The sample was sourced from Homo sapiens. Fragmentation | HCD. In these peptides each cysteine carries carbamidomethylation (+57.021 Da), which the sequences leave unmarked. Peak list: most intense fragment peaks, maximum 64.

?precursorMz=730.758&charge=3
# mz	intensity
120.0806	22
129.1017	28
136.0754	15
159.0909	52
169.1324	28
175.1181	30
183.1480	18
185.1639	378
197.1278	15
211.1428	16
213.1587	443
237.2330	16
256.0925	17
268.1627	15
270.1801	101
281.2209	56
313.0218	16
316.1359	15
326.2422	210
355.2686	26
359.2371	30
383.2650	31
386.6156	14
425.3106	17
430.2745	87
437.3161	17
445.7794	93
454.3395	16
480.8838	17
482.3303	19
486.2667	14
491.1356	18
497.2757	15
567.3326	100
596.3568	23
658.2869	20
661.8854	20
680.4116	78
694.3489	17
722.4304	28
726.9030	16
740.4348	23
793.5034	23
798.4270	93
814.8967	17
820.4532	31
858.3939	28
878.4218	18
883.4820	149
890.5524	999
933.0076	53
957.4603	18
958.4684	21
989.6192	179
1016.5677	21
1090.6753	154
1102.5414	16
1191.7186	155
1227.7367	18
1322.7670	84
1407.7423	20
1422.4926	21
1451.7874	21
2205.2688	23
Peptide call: LVLVGLGSEMTTVPLLHAAIR (99%)
Modifications: none; Elemental formula: C99H172N26O27S; Calculated mass: 2189.2606 Da; Intensity explained: 83%; Bond coverage: 17 of 20; Observed mass: 2189.252 Da
Explained peaks: VP-CO internal at 169.13; y1 at 175.12; PL-CO internal at 183.15; a2 at 185.16; VP internal at 197.13; PL internal at 211.14; b2 at 213.16; LVG internal at 270.18; b3 at 326.24; y3 at 359.24; LVGL internal at 383.27; b4 at 425.31; y4 at 430.27; y8²⁺ at 445.78; a5 at 454.34; b5 at 482.33; y5 at 567.33; y11²⁺ at 596.36; y12²⁺ at 661.89; y6 at 680.41; y7 at 793.50; y15²⁺ at 798.43; y17²⁺ at 883.48; y8 at 890.55; y18²⁺ at 933.01; y9 at 989.62; y10 at 1090.68; y11 at 1191.72; y12 at 1322.77; y13 at 1451.79